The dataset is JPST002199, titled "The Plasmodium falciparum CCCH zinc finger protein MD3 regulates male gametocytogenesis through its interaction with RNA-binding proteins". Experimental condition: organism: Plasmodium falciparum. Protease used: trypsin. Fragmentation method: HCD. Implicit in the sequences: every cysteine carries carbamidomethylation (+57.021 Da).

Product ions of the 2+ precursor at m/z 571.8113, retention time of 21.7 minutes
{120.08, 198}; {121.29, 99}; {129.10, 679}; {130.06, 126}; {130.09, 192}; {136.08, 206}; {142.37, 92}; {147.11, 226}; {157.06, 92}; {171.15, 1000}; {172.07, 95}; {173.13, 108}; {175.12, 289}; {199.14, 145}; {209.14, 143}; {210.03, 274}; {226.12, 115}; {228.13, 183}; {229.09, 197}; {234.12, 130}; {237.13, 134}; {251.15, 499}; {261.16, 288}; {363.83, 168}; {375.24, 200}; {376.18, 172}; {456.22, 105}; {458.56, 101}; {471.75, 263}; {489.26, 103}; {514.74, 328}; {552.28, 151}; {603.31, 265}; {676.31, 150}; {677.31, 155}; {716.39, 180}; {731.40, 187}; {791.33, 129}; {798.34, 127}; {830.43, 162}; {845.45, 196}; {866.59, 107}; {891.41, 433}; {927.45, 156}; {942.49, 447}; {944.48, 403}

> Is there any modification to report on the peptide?
The answer is no.

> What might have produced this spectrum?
{"VVNNLNIDNK": "99%"}

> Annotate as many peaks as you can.
y1-H2O at 129.10, y1-NH3 at 130.09, y1 at 147.11, a2 at 171.15, b2 at 199.14, y2 at 261.16, y3 at 376.18, internal NNLN at 456.22, y4 at 489.26, y5 at 603.31, y6 at 716.39, y7 at 830.43, y8-NH3 at 927.45, y8 at 944.48
Likely also present: SNPNNEISLR (2+, m/z 572.29): y1 at 175.12, y3 at 375.24, y6 at 731.40, y7 at 845.45, y8 at 942.49